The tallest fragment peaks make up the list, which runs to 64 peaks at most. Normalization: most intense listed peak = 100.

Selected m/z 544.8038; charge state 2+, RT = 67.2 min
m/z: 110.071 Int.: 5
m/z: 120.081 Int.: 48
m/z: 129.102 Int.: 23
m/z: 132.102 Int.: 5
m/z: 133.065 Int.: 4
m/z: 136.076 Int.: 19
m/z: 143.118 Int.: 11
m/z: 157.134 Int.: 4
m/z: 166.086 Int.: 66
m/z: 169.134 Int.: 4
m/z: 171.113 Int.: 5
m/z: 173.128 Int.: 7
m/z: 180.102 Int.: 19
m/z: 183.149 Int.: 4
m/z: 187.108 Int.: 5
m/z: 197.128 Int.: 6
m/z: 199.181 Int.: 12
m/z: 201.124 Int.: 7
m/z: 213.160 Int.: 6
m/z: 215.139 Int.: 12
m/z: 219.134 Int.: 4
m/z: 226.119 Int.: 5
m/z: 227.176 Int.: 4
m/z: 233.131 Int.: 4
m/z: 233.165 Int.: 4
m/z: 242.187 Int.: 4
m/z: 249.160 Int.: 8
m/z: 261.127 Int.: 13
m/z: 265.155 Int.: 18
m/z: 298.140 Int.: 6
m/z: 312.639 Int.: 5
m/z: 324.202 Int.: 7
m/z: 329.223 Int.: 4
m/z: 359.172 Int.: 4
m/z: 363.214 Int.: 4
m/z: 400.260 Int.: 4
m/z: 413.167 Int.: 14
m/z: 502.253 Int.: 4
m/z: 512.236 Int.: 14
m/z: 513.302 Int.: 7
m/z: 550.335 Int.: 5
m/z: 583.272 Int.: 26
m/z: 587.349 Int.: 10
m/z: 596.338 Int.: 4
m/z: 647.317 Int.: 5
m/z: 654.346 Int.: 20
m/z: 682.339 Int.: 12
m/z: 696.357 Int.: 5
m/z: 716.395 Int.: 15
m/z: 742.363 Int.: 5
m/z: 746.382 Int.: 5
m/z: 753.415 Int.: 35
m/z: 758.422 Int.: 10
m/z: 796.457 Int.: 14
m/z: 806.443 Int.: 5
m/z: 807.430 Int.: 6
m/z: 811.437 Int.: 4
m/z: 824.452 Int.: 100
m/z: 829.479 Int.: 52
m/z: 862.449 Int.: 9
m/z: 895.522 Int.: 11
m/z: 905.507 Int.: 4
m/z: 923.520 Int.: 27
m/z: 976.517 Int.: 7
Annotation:
y(1) 166.086
y(2) 265.155
b(2) 242.187
b(6) 654.346
b(7) 753.415
b(8) 824.452
b(9) 923.520
b(8)-18 806.443
b(8)-17 807.430
b(9)-18 905.507
a(8) 796.457
a(9) 895.522
int(VA-28) 143.118
int(VA) 171.113
int(PEA) 298.140
int(PEAD) 413.167
int(PEADV) 512.236
int(PEADVA) 583.272
imm. F 120.081
What it could be:
#1 KLPEADVAVF | 0.99
Modifications: none; Chemical formula: C51H81N11O15; Calculated monoisotopic mass: 1087.5914 Da; Precursor error: +1.5 ppm; Intensity explained: 54%; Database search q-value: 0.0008; Protein's organism: Homo sapiens; Order not fixed by the main ion series: K1-L2, P3-D6

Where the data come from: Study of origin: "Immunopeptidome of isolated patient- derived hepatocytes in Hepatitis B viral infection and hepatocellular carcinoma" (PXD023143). The sample comes from Homo sapiens. Sample conditions: extract: HLA-I bound peptides (immunoprecipitation). Digestion: none; peptides measured without protease treatment. Instrument: Orbitrap Fusion Lumos (fragmentation by HCD).